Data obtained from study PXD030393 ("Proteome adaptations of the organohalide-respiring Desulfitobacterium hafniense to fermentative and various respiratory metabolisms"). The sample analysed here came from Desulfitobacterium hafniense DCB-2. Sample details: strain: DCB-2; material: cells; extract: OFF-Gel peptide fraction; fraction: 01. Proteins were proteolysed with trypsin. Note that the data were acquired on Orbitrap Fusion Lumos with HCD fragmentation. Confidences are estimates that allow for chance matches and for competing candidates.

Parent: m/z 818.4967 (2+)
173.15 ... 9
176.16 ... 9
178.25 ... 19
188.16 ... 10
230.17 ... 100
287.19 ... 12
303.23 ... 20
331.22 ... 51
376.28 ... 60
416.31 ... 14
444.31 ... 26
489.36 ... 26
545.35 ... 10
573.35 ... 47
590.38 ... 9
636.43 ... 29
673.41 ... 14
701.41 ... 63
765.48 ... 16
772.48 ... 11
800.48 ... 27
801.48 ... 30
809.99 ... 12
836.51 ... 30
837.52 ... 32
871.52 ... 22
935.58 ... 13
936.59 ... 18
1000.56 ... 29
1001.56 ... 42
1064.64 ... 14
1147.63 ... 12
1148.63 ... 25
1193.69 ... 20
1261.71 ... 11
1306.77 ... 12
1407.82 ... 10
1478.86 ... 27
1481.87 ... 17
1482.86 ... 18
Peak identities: 230.17 is tag ion, 303.23 is a1, 331.22 is b1, 376.28 is y1, 416.31 is a2, 444.31 is b2, 489.36 is y2, 545.35 is a3, 573.35 is b3, 636.43 is y3, 673.41 is a4, 701.41 is b4, 765.48 is y4, 772.48 is a5, 800.48 is b5, 836.51 is y5, 871.52 is b6, 935.58 is y6, 1000.56 is b7, 1147.63 is b8
Hits:
1. (tmt)-TIEQVAEFLK(tmt) (0.99)
Formula: C70[13C]8H128N14[15N]2O21; Bonds covered: 9 of 9; Order not fixed by the main ion series: none